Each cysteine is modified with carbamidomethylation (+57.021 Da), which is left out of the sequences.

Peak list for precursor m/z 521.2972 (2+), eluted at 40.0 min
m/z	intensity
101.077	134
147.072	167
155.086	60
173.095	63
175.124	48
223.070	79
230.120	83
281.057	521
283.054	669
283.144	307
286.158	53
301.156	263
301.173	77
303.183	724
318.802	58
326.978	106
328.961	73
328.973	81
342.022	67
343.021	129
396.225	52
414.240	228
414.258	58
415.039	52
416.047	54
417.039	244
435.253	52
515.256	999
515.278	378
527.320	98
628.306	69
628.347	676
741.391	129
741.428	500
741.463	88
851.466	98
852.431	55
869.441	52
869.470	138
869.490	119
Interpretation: ATQLLPDQR (prob. 0.99)
Precursor error: +17.6 ppm
Backbone bonds with an ion: 6 of 8
Measured neutral mass: 1040.580 Da
Marked peaks:
y_1: 175.12
y_2: 303.18
y_4: 515.26
y_5: 628.35
y_6: 741.43
y_7: 869.49
y_7²⁺: 435.25
b_2: 173.10
b_3: 301.16
b_4: 414.24
b_5: 527.32
y_2-NH3: 286.16
y_7-H2O: 851.47
b_2-H2O: 155.09
b_3-H2O: 283.14
b_4-H2O: 396.23
internal TQ: 230.12

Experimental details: Origin (species): Amphibalanus amphitrite. Sample conditions: material: adhesive (gummy glue). Digestion protease: trypsin. Run on TripleTOF 5600.